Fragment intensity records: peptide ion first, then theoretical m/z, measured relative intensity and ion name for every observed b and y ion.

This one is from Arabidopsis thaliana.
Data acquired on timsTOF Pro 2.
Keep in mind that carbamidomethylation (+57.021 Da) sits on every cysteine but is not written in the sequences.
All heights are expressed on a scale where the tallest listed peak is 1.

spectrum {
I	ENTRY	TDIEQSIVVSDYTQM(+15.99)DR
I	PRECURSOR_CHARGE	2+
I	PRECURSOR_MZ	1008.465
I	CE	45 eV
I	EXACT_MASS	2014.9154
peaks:
{217.0819, 0.59} "b2"
{459.2086, 0.85} "b4"
{565.2399, 0.45} "y4"
{587.2672, 1.00} "b5"
{674.2991, 0.49} "b6"
{787.3832, 0.56} "b7"
{886.4517, 0.50} "b8"
{985.5201, 0.32} "b9"
{1031.4099, 0.49} "y8"
{1130.4783, 0.31} "y9"
{1229.5466, 0.70} "y10"
{1342.6307, 0.19} "y11"
{1429.6627, 0.12} "y12"
{1557.7213, 0.04} "y13"
{1686.7639, 0.13} "y14"
}

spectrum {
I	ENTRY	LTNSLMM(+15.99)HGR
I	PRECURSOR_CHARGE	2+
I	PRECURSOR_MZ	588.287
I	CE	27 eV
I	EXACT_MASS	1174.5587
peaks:
{416.2140, 0.66} "b4"
{529.2980, 0.71} "b5"
{647.2752, 1.00} "y5"
{760.3593, 0.28} "y6"
{847.3913, 0.61} "y7"
{961.4342, 0.38} "y8"
{1062.4819, 0.32} "y9"
}

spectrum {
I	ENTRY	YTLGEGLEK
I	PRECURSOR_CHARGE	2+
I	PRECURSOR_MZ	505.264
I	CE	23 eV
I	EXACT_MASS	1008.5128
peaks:
{265.1183, 0.36} "b2"
{389.2395, 0.09} "y3"
{446.2609, 0.23} "y4"
{564.2664, 0.34} "b5"
{575.3035, 0.33} "y5"
{632.3250, 0.42} "y6"
{745.4091, 1.00} "y7"
{846.4567, 0.22} "y8"
}

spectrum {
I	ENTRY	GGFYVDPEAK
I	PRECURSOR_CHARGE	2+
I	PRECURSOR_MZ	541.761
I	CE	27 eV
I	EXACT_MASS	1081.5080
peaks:
{262.1186, 0.72} "b3"
{347.1925, 0.55} "y3"
{425.1819, 0.22} "b4"
{444.2453, 0.86} "y4"
{524.2504, 0.62} "b5"
{559.2722, 0.68} "y5"
{639.2773, 0.18} "b6"
{658.3406, 1.00} "y6"
{821.4039, 0.76} "y7"
}

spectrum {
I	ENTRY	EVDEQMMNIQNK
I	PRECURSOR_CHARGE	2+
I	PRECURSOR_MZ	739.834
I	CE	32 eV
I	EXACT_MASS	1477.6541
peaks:
{261.1557, 0.80} "y2"
{389.2143, 0.69} "y3"
{502.2984, 0.44} "y4"
{601.2464, 0.65} "b5"
{616.3413, 0.85} "y5"
{732.2869, 0.85} "b6"
{747.3818, 0.56} "y6"
{863.3274, 0.47} "b7"
{878.4222, 0.79} "y7"
{1006.4808, 0.85} "y8"
{1090.4543, 0.43} "b9"
{1135.5234, 1.00} "y9"
{1250.5504, 0.89} "y10"
}

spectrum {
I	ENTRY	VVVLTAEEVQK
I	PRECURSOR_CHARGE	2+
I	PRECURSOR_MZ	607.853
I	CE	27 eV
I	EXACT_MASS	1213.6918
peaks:
{275.1714, 0.43} "y2"
{298.2125, 1.00} "b3"
{411.2966, 0.35} "b4"
{512.3442, 0.29} "b5"
{583.3813, 0.64} "b6"
{632.3250, 0.48} "y5"
{703.3621, 0.42} "y6"
{712.4240, 0.40} "b7"
{804.4098, 0.55} "y7"
{917.4938, 0.48} "y8"
{1016.5623, 0.40} "y9"
}

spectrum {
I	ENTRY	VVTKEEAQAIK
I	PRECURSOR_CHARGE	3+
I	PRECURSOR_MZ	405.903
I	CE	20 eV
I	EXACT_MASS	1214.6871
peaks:
{443.2375, 0.31} "b8²⁺"
{458.7585, 0.40} "y8²⁺"
{459.2926, 0.20} "y4"
{509.2824, 0.43} "y9²⁺"
{558.8166, 0.86} "y10²⁺"
{659.3723, 0.23} "y6"
{757.4091, 0.27} "b7"
{788.4149, 1.00} "y7"
{916.5098, 0.21} "y8"
{1017.5575, 0.04} "y9"
}

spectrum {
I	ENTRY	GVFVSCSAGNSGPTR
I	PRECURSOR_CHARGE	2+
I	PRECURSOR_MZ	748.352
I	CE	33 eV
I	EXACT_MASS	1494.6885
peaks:
{403.2340, 0.74} "b4"
{430.2408, 1.00} "y4"
{490.2660, 0.66} "b5"
{517.2729, 0.72} "y5"
{650.2966, 0.49} "b6"
{688.3373, 0.62} "y7"
{759.3744, 0.90} "y8"
{846.4064, 0.62} "y9"
{1006.4371, 0.37} "y10"
{1093.4691, 0.64} "y11"
{1192.5375, 0.42} "y12"
}

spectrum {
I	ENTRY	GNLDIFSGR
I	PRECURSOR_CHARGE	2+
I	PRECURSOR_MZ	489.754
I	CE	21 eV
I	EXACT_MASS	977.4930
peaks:
{285.1557, 0.26} "b3"
{319.1725, 1.00} "y3"
{466.2408, 0.93} "y4"
{513.2667, 0.57} "b5"
{579.3250, 0.60} "y5"
{694.3519, 0.41} "y6"
{807.4359, 0.17} "y7"
}

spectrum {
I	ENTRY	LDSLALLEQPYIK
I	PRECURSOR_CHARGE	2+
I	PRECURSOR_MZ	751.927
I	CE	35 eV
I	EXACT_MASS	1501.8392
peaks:
{429.2344, 0.43} "b4"
{500.2715, 0.85} "b5"
{520.3130, 0.89} "y4"
{613.3555, 1.00} "b6"
{777.4141, 0.24} "y6"
{890.4982, 0.50} "y7"
{983.5408, 0.76} "b9"
{1003.5823, 0.22} "y8"
{1074.6194, 0.65} "y9"
{1274.7355, 0.59} "y11"
}

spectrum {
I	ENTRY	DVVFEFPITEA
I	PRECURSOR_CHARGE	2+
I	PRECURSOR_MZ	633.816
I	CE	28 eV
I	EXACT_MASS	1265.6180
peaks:
{215.1026, 0.31} "b2"
{314.1711, 0.79} "b3"
{320.1452, 0.74} "y3"
{461.2395, 0.77} "b4"
{530.2820, 0.29} "y5"
{590.2820, 0.73} "b5"
{677.3505, 0.92} "y6"
{737.3505, 1.00} "b6"
{834.4033, 0.08} "b7"
{953.4615, 0.81} "y8"
{1048.5350, 0.69} "b9"
{1052.5299, 0.06} "y9"
}

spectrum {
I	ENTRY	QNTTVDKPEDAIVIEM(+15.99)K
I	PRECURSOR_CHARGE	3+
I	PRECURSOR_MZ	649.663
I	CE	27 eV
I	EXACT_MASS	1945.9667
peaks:
{294.1482, 0.14} "y2"
{344.1565, 0.70} "b3"
{374.7173, 0.86} "y6²⁺"
{536.2748, 0.88} "y4"
{544.2726, 0.42} "b5"
{580.7970, 0.67} "y10²⁺"
{635.3433, 1.00} "y5"
{644.8445, 0.72} "y11²⁺"
{702.3580, 0.73} "y12²⁺"
{748.4274, 0.69} "y6"
{751.8922, 0.86} "y13²⁺"
{802.4160, 0.57} "y14²⁺"
{852.9399, 0.70} "y15²⁺"
{909.9613, 0.57} "y16²⁺"
{1063.5339, 0.29} "y9"
{1160.5868, 0.89} "y10"
{1312.6379, 0.46} "b12"
}

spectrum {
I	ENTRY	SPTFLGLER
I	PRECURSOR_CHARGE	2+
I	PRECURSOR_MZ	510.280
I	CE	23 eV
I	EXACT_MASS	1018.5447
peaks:
{474.2671, 0.99} "y4"
{587.3511, 1.00} "y5"
{734.4196, 0.72} "y6"
{835.4672, 0.90} "y7"
{932.5200, 0.66} "y8"
}

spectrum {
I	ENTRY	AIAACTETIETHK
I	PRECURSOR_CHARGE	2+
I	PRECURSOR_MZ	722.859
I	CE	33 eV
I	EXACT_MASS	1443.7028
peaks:
{327.2027, 0.65} "b4"
{385.2194, 1.00} "y3"
{588.2810, 0.51} "b6"
{627.3461, 0.55} "y5"
{728.3937, 0.43} "y6"
{857.4363, 0.35} "y7"
{958.4840, 0.97} "y8"
{1118.5146, 0.47} "y9"
{1189.5518, 0.18} "y10"
{1260.5889, 0.68} "y11"
}